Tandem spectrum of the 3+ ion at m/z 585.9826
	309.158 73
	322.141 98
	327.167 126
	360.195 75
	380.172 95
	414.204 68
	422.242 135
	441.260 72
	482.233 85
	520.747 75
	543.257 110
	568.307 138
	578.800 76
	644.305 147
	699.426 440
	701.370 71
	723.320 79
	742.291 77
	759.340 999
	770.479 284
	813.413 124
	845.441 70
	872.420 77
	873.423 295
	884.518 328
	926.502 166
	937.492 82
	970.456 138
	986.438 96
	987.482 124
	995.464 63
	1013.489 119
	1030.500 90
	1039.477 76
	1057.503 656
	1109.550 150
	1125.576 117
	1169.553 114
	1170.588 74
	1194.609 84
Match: GRGNTGTDLNAIPAASIK
Probability: 90%
Modifications: none
Elemental formula: C73H126N24O26
Theoretical neutral mass: 1754.9275 Da
Intensity explained: 55%
Bond coverage: 7 of 17
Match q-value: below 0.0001
Protein match: Iron complex outermembrane recepter protein (SAMN05444388_105210, A0A1M5P2F0)
Protein positions: 236-253
Taxon: Flavobacterium johnsoniae
Precursor neutral mass: 1754.926 Da
Assignments:
699.426,y7+
770.479,y8+
884.518,y9+
543.257,b6+
644.305,b7+
759.340,b8+
380.172,b8++
872.420,b9+
1057.503,b11+
1170.588,b12+
1039.477,b11-H2O+
520.747,b11-NH3++
327.167,int(PAAS)

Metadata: Organism of origin: Flavobacterium johnsoniae. The proteins had been digested by trypsin. Mass spectrometer: timsTOF Pro.